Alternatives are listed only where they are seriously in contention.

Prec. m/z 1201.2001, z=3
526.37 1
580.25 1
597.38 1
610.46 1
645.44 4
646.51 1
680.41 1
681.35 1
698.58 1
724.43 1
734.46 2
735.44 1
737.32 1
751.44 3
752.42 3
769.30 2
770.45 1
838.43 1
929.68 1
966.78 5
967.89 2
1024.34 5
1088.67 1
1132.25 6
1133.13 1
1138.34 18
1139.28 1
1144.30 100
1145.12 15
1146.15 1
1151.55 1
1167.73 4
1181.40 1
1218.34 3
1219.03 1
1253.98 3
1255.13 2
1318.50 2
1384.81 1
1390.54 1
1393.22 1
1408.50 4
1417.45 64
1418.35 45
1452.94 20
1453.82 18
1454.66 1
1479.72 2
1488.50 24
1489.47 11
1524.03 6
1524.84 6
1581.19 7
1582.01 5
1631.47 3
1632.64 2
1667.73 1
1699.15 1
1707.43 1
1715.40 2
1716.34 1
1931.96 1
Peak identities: b25 2+ or y35 3+ at 1144.30, y28 2+ at 1417.45, y30 2+ at 1488.50, y29 2+ at 1452.94, y22 2+ at 1132.25, y31 2+ at 1524.03, y19 2+ at 966.78, y20 2+ at 1024.34, y6 at 645.44, y24 2+ at 1218.34, y25 2+ at 1253.98, b9-NH3 at 752.42, y33 2+ at 1631.47, b9-H2O at 751.44, y6 M+1 at 646.51
Possible peptides:
1) TAPATNAAAPTEAGDTDDGAESDASTERPADTSNPAR	strong
Modified residues: none | Monoisotopic mass: 3600.5684 Da | Intensity explained: 58% | Measured neutral mass: 3600.578 Da | Stretches of unproven order: T1-A4, T5-N6, P10-E12, G14-D15, T16-D17, G19-D31, T32-R37

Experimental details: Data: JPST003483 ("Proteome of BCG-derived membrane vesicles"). This one is from Mycobacterium tuberculosis variant bovis BCG. The sample: strain: BCG; material: membrane vesicles; extract: SDS-PAGE in-gel tryptic digest. Proteolytic enzyme: trypsin. Instrument: LTQ Orbitrap Velos Pro. Low-resolution MS/MS; allow 0.5 m/z on fragment masses.